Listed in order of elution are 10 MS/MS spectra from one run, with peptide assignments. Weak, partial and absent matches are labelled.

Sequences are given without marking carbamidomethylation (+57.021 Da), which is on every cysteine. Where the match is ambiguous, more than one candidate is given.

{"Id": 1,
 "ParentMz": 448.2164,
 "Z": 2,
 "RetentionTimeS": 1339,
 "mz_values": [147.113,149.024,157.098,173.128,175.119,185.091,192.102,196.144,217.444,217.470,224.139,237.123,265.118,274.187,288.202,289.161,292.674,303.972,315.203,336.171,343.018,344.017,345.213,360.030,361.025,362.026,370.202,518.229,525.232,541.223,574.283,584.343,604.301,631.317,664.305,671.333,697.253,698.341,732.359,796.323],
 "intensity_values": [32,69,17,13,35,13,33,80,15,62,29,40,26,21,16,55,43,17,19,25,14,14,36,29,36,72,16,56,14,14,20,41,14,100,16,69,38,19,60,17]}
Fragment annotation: y1 +R at 175.119, y2 +N at 289.161, y4 +ND at 518.229, y5 +L at 631.317, y6 +T at 732.359, b2 +YT at 265.118, a2 at 237.123
Sequences that fit:
- YTLNDNR - high
Monoisotopic mass: 894.4195 Da; Precursor error: -1.4 ppm; Matched intensity: 27%; Source protein: Plexin B1 (PLXNB1, E1B7F6); Protein positions: 1732-1738; Organism: Bos taurus; Residues whose order the peaks leave open: N4-D5

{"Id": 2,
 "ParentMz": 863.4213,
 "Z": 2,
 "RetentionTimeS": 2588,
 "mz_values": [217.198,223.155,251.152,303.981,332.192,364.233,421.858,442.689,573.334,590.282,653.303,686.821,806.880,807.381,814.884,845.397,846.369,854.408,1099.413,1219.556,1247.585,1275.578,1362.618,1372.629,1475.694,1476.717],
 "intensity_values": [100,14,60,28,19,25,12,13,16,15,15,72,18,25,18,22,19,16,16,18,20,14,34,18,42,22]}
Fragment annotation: y5 at 573.334, y12 at 1247.585, y13 +D at 1362.618, y14 +I at 1475.694, y15²⁺ +H at 806.880, b2 +IH at 251.152, b3 +I at 364.233, a2 at 223.155, precursor-H2O²⁺ at 854.408, y15²⁺ isotope at 807.381
Sequences that fit:
- IHIDSEAQDGSPLTSR - fairly high
Monoisotopic mass: 1724.8329 Da; Precursor error: -2.8 ppm; Matched intensity: 39%; Source protein: PDZ and LIM domain protein 4 (PDLIM4, Q3T005); Protein positions: 102-117; Organism: Bos taurus; Residues whose order the peaks leave open: S5-S11, P12-R16

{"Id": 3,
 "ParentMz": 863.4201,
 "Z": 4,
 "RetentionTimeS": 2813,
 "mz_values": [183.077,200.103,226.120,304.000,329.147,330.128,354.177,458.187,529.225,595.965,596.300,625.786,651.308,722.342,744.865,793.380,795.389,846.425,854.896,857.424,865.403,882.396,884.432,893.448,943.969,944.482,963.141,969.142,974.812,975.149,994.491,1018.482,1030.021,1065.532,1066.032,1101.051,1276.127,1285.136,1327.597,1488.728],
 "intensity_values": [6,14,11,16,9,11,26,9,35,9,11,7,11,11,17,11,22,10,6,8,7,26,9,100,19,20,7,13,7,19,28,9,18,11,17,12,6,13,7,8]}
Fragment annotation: y14 at 1488.728, y14²⁺ at 744.865, y15²⁺ +T at 795.389, y17²⁺ +PV at 893.448, y17³⁺ at 595.965, y18²⁺ +T at 943.969, y19²⁺ +T at 994.491, y20²⁺ +A at 1030.021, y21²⁺ +A at 1065.532, y22²⁺ +A at 1101.051, y26²⁺ at 1285.136, y29³⁺ +PQQ at 974.812, b2 +AQ at 200.103, b3 +E at 329.147, b4 +E at 458.187, b5 +A at 529.225, b8 +PQQ at 882.396, y17-H2O²⁺ at 884.432, y26-H2O²⁺ at 1276.127, b2-NH3 at 183.077, internal PQ at 226.120, internal EEA at 330.128, internal PQQ at 354.177, internal PQQPEA at 651.308, y17³⁺ isotope at 596.300, y29³⁺ isotope at 975.149, y21²⁺ isotope at 1066.032
Sequences that fit:
- AQEEAPQQPEAAAAATTPVTPVGHGHLEANSNEK - fairly high
Monoisotopic mass: 3449.6448 Da; Precursor error: +1.9 ppm; Matched intensity: 79%; Source protein: Erythrocyte membrane protein band 4.1 like 1 (EPB41L1, A0A3Q1MGI4); Protein positions: 14-47; Organism: Bos taurus; Residues whose order the peaks leave open: A1-Q2, P6-Q8, P9-A12, P18-V19, P21-K34

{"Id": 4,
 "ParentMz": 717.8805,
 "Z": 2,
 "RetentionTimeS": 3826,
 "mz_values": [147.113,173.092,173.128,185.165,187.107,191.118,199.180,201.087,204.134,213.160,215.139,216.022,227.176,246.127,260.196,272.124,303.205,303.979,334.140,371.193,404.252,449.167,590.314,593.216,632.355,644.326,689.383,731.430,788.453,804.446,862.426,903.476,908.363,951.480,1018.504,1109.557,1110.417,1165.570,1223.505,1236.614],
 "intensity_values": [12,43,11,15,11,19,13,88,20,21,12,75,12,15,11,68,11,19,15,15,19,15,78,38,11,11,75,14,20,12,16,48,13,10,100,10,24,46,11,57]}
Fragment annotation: y1 +K at 147.113, y2 +L at 260.196, y6 at 632.355, y8 +TA at 804.446, y9 +M[+15.9949] at 951.480, b3 +LEQ at 371.193, a2 at 215.139
Sequences that fit:
- LEQIM[+15.9949]TASLGDLK - fairly high
Monoisotopic mass: 1433.7436 Da; Precursor error: +2.0 ppm; Matched intensity: 7%; Source protein: Vacuolar protein sorting 13 homolog C (VPS13C, E1BPX1); Protein positions: 2141-2153; Organism: Bos taurus; Residues whose order the peaks leave open: L1-Q3, T6-A7, S8-D11

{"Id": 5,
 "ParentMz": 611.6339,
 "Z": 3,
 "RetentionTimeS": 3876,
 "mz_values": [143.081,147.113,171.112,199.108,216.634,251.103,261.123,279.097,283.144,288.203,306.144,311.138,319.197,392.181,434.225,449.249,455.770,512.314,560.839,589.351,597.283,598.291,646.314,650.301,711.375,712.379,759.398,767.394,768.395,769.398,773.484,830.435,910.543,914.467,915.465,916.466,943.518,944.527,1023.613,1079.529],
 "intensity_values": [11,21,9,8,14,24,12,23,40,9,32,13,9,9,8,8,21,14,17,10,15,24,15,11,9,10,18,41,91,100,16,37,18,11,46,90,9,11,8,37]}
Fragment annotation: y1 +K at 147.113, y4 +AES at 434.225, y6 +SE at 650.301
Sequences that fit:
- AQAELENVSGALSEAESK - low
- TPKCYHISSLNENAAK - very low
More than one peptide fits the precursor and some of the fragments.
Likely interfering peptide: AAYFGIYDTAK (2+, m/z 610.30): b2 at 143.081, b3 at 306.144, y3 at 319.197, y7 at 767.394, y8 at 914.467

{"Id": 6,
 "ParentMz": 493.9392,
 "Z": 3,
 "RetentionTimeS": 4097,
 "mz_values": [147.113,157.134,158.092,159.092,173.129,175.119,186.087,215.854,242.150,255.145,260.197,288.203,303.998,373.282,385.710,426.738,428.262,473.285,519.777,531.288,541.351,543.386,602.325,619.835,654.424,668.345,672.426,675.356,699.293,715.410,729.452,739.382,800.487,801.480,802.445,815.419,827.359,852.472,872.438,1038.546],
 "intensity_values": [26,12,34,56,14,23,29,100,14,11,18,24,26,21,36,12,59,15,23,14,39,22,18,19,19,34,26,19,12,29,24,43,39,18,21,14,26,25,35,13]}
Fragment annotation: y1 +R at 175.119, y2 +I at 288.203, y4 +NE at 531.288, y5 +H at 668.345, y6 +A at 739.382, y7 +L at 852.472, y7²⁺ at 426.738, y8 +W at 1038.546, y8²⁺ at 519.777, y10²⁺ +SL at 619.835, b2 +LQ at 242.150, y1-NH3 at 158.092, y11-NH3²⁺ at 675.356, imm. W at 159.092
Sequences that fit:
- LQSLWLAHNEIR - high
Monoisotopic mass: 1478.7994 Da; Precursor error: -2.4 ppm; Matched intensity: 33%; Source protein: Immunoglobulin superfamily containing leucine-rich repeat protein (ISLR, A4IFA6); Protein positions: 76-87; Organism: Bos taurus; Residues whose order the peaks leave open: L1-Q2, S3-L4, N9-E10
Likely interfering peptide: NAAGALDLLK (2+, m/z 493.29): y1 at 147.113, b2 at 186.087, y2 at 260.197, y3 at 373.282, y6 at 672.426, y7 at 729.452, y8 at 800.487

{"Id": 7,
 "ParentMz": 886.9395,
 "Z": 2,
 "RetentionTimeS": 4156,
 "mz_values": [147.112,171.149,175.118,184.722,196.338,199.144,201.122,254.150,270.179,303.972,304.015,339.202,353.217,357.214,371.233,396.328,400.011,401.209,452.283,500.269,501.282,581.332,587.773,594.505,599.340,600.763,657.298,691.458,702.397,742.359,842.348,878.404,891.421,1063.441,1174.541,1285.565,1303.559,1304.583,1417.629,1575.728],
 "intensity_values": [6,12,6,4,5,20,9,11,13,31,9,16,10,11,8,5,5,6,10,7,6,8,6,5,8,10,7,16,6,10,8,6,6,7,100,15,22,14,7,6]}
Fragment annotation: y1 +K at 147.112, y8 at 891.421, y11 +PGE at 1174.541, y11²⁺ at 587.773, b2 +VV at 199.144, b3 +A at 270.179, b4 +S at 357.214, b6 +IE at 599.340, y12-H2O at 1285.565, b4-H2O at 339.202, b5-H2O at 452.283, b6-H2O at 581.332, a2 at 171.149, internal SI at 201.122
Sequences that fit:
- VVASIEPGEGSLEGDWK - fairly high
Monoisotopic mass: 1771.8628 Da; Precursor error: +0.9 ppm; Matched intensity: 50%; Source protein: Dickkopf like acrosomal protein 1 (DKKL1, A0A3Q1MP85); Protein positions: 174-190; Organism: Bos taurus; Residues whose order the peaks leave open: I5-E6, P7-E9, G10-W16

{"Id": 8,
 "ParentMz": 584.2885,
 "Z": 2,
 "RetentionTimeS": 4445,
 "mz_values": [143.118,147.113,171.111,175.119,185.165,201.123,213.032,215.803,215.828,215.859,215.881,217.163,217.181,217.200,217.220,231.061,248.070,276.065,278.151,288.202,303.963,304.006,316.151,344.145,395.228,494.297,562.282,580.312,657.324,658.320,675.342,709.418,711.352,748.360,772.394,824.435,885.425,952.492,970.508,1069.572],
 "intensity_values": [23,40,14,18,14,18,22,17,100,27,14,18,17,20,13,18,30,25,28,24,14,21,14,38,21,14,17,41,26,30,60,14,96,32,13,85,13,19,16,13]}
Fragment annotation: y1 +R at 175.119, y2 +I at 288.202, y4 +YE at 580.312, y5 +M at 711.352, y6 +I at 824.435, b2 +DD at 231.061, b3 +I at 344.145, a3 at 316.151
Sequences that fit:
- DDIIMYEIR - high
Monoisotopic mass: 1166.5642 Da; Precursor error: -1.5 ppm; Matched intensity: 31%; Source protein: Sorting and assembly machinery component 50 homolog (SAMM50, Q2HJ55); Protein positions: 60-68; Organism: Bos taurus; Residues whose order the peaks leave open: Y6-E7

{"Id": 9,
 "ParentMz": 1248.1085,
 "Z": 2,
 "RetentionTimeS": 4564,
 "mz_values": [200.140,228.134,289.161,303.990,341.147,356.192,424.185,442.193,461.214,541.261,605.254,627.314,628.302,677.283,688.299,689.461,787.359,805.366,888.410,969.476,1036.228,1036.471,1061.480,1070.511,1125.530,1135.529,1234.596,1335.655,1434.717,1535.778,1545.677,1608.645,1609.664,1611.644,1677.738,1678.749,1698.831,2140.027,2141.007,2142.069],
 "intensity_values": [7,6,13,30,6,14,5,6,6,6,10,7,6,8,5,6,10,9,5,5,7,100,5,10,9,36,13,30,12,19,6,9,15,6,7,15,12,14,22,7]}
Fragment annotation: y3 +GGR at 289.161, y5 +GD at 461.214, y7 +SE at 677.283, y10 +PVY at 1036.471, y11 +V at 1135.529, y12 +V at 1234.596, y13 +T at 1335.655, y14 +V at 1434.717, y15 +T at 1535.778, y16 +Y at 1698.831, y20 at 2140.027, y20²⁺ at 1070.511, b2 +NL at 228.134, b3 +Q at 356.192, b9 at 1061.480, y21-H2O²⁺ at 1125.530, a2 at 200.140, internal QPD at 341.147, internal QPDT at 442.193, internal PDTQY at 605.254
Sequences that fit:
- NLQPDTQYTVTVVPVYSEGDGGR - high
Monoisotopic mass: 2494.1976 Da; Precursor error: +1.9 ppm; Matched intensity: 64%; Source protein: Collagen alpha-1(XII) chain (COL12A1, F1N401); Protein positions: 1904-1926; Organism: Bos taurus; Residues whose order the peaks leave open: N1-L2, P4-Q7, P14-Y16, S17-E18, G19-D20, G21-R23

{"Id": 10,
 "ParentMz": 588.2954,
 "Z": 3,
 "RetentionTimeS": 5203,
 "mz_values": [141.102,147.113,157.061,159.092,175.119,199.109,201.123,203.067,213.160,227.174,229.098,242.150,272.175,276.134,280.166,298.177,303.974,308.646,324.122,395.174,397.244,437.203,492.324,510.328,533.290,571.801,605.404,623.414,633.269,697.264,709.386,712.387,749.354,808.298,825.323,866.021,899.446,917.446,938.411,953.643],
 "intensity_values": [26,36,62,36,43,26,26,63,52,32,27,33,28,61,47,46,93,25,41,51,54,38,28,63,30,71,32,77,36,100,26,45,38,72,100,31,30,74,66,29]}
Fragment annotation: y1 +K at 147.113, y5 at 697.264, y6 +Q at 825.323, y7 +L at 938.411, b2 +SD at 203.067, b7 at 712.387, y5-CH4SO at 633.269, y6-NH3 at 808.298, internal PSI-H2O at 280.166, internal PSI at 298.177, internal PSIV at 397.244, internal PSIVL at 510.328, internal PSIVLL at 623.414
Sequences that fit:
- SDPSIVLLLQCDM[+15.9949]QK - fairly high
Monoisotopic mass: 1761.8641 Da; Precursor error: +0.1 ppm; Matched intensity: 42%; Source protein: Hippocalcin-like protein 4 (HPCAL4, P29104); Protein positions: 177-191; Organism: Bos taurus; Residues whose order the peaks leave open: S1-D2, P3-L7, C11-Q14

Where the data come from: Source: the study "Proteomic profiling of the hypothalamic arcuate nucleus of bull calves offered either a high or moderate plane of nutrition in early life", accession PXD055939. Derived from Bos taurus. The study asks how a high versus moderate plane of nutrition from 2 to 12 weeks of age affects the proteome of the hypothalamic arcuate nucleus in dairy bull calves, in the context of earlier reproductive development. Arcuate nucleus tissue was collected at 12 weeks of age from calves in both diet groups and analysed by label-free proteomics, alongside miRNA and mRNA sequencing. Sample conditions: material: hypothalamic arcuate nucleus. The digest was prepared with trypsin. The instrument in this experiment was Q Exactive HF; ions were fragmented by HCD.